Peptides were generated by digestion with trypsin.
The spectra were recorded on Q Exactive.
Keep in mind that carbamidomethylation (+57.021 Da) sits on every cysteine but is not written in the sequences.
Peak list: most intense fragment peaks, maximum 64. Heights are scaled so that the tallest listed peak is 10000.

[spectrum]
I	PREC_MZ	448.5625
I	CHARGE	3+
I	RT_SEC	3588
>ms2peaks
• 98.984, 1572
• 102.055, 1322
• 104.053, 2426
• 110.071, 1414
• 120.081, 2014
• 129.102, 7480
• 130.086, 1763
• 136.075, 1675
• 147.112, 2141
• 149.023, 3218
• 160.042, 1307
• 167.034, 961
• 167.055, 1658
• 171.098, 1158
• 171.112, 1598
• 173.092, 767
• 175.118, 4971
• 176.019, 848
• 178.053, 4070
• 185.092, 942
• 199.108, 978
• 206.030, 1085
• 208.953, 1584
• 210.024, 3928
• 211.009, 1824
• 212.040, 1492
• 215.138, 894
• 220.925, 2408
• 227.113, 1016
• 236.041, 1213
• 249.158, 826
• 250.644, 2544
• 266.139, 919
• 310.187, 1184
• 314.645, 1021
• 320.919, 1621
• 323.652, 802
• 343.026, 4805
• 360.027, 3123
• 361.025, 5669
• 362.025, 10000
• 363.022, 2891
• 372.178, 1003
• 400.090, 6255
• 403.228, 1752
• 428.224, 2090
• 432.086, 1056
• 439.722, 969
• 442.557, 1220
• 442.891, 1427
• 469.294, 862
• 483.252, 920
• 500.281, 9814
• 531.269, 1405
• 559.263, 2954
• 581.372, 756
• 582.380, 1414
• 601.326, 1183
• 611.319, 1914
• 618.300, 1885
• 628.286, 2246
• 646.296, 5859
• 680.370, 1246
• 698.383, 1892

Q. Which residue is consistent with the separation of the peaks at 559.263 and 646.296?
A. gap=87.033; residue=serine (S); residue mass=87.032

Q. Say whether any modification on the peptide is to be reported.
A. The answer is no.

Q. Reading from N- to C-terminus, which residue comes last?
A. Arginine [R].

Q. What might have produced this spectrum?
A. SRPSMSPTPLDR
How sure: 99%

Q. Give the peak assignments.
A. 500.281 -> y4, 646.296 -> b6, 175.118 -> y1, 559.263 -> b5, 250.644 -> y4(2+), 104.053 -> imm. M, 628.286 -> b6-H2O, 428.224 -> b4, 698.383 -> y6, 618.300 -> a6, 403.228 -> y3, 442.891 -> prec-H2O(3+) isotope, 531.269 -> a5, 680.370 -> y6-H2O, 442.557 -> prec-H2O(3+), 601.326 -> y5, 171.098 -> b3(2+), 314.645 -> b6-H2O(2+), 227.113 -> b2-NH3, 372.178 -> b7(2+), 483.252 -> y4-NH3, 323.652 -> b6(2+)

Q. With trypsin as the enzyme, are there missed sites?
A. No.

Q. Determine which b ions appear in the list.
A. b3, b4, b5, b6 and b7.

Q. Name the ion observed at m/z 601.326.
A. That peak, m/z 601.326, is y5: the last 5 residues (TPLDR), charge 1+.

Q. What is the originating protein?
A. Serine/arginine repetitive matrix protein 2 (SRRM2, Q9UQ35, Homo sapiens), residues 2118 to 2129 (not unique: other genes encoding it, 1).